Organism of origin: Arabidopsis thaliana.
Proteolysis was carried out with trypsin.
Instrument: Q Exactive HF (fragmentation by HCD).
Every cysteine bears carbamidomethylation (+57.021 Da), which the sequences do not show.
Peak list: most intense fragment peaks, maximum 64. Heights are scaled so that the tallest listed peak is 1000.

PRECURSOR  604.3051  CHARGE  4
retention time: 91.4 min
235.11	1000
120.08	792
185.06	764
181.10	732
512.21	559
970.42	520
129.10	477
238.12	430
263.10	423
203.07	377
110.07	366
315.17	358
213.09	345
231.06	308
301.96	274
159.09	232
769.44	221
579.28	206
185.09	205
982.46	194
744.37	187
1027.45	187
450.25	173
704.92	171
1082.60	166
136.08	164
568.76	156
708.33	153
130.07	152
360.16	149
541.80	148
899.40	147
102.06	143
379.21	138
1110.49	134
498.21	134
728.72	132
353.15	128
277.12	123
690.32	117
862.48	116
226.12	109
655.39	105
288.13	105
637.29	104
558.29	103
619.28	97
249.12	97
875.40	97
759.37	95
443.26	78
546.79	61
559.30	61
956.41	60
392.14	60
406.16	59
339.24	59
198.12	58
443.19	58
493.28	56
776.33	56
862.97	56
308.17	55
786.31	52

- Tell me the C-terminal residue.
  Alanine [A].

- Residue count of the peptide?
  Number of residues: 20.

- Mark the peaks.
  y(3)+ +PQA = 315.17; y(4)+ +K = 443.26; y(5)+ +D = 558.29; y(6)+ +W = 744.37; y(8)++ +LK = 493.28; y(9)+ +P = 1082.60; y(9)++ = 541.80; y(11)++ +VK = 655.39; y(12)++ +V = 704.92; y(13)++ +E = 769.44; y(14)++ +W = 862.48; y(18)+++ = 728.72; y(18)++++ = 546.79; b(2)+ +DD = 231.06; a(2)+ = 203.07; int KPL = 339.24; int PDF = 360.16; int PDFTWE = 776.33; imm. E = 102.06; imm. F = 120.08; imm. W = 159.09

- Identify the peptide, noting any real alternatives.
  DDPDFTWEVVKPLKWDKPQA [99%]